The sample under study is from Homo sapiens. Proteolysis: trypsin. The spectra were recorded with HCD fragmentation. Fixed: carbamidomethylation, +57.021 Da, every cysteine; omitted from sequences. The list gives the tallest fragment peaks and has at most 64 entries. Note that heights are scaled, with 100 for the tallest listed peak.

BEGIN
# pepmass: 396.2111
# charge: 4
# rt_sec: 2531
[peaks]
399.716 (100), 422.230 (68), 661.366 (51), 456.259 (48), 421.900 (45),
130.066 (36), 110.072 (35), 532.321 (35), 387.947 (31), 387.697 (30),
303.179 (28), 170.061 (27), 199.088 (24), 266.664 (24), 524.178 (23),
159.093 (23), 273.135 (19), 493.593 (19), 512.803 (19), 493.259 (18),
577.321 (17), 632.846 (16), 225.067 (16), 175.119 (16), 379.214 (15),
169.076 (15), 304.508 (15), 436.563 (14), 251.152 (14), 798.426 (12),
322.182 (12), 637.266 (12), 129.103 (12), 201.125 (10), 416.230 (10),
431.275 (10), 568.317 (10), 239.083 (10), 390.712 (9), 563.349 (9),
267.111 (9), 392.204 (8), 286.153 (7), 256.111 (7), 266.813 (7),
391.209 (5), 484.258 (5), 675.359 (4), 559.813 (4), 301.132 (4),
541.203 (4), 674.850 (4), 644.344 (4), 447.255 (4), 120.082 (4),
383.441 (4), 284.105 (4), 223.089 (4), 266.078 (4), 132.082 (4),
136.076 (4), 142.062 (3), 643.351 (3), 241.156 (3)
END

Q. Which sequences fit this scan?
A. NWQELLHETKQR [99%]

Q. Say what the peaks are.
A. 110.07 = imm(H), 159.09 = imm(W), 175.12 = y1, 251.15 = internal LH, 266.66 = y4^2+, 266.81 = y6^3+, 267.11 = internal HE, 273.14 = a2, 284.11 = b2-17, 286.15 = y2-17, 301.13 = b2, 303.18 = y2, 304.51 = y7^3+, 322.18 = y5-18^2+, 390.71 = y6-18^2+, 399.72 = y6^2+, 431.28 = y3, 447.26 = y7-18^2+, 456.26 = y7^2+, 512.80 = y8^2+, 532.32 = y4, 541.20 = b4-17, 568.32 = y9-18^2+, 577.32 = y9^2+, 643.35 = y5-18, 644.34 = y5-17, 661.37 = y5, 798.43 = y6

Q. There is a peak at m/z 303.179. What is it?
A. Peak at m/z 303.179, assigned y2: the last 2 residues (QR), charge 1+.

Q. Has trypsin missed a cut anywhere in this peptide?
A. The chain stayed uncut after K10, which makes 1.

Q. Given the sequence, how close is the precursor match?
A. Using the theoretical m/z of 396.2088, one obtains an error of +5.9 ppm.

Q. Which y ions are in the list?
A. y1, y2, y3, y4, y5, y6, y7, y8 and y9.